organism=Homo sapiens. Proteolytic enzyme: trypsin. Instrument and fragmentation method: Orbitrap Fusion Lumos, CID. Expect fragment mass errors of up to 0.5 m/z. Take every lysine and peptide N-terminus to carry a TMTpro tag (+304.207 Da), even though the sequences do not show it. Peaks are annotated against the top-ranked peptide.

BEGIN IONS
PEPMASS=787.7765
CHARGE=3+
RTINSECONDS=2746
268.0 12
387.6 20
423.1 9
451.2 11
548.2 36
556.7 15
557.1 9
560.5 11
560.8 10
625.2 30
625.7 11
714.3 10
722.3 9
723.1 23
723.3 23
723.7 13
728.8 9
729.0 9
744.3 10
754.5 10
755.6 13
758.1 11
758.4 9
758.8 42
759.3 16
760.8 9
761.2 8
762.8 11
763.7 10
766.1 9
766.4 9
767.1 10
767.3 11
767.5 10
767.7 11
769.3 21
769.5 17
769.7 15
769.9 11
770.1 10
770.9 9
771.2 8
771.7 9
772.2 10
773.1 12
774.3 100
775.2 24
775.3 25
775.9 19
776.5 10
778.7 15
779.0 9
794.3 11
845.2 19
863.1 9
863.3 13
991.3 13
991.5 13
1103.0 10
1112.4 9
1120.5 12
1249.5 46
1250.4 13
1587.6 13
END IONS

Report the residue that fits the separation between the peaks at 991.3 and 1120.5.
The gap equals 129.2 and corresponds to glutamate (E), which has a residue mass of 129.0.

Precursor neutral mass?
2360.308 Da, the result of (m/z minus 1.00728) times 3.

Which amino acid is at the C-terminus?
Lysine, i.e. K.

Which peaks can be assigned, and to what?
y4: 774.3
b9: 1249.5
b12(2+): 758.8
y2: 548.2
b9(2+): 625.2
y4 M+1: 775.2
b11(2+): 723.3
y8(2+): 556.7
b13: 1587.6
b9 M+1: 1250.4
b6: 863.3
b7: 991.3
b8: 1120.5
b13(2+): 794.3
b8(2+): 560.5
y1: 451.2
b11-18(2+): 714.3
y8: 1112.4

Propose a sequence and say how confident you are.
1. ATTTLAQEEPVAAPEPK - 99%

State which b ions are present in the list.
b6, b7, b8, b9, b11, b12 and b13.

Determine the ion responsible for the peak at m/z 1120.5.
The ion at m/z 1120.5 is b8, corresponding to the first 8 residues (ATTTLAQE), charge 1+.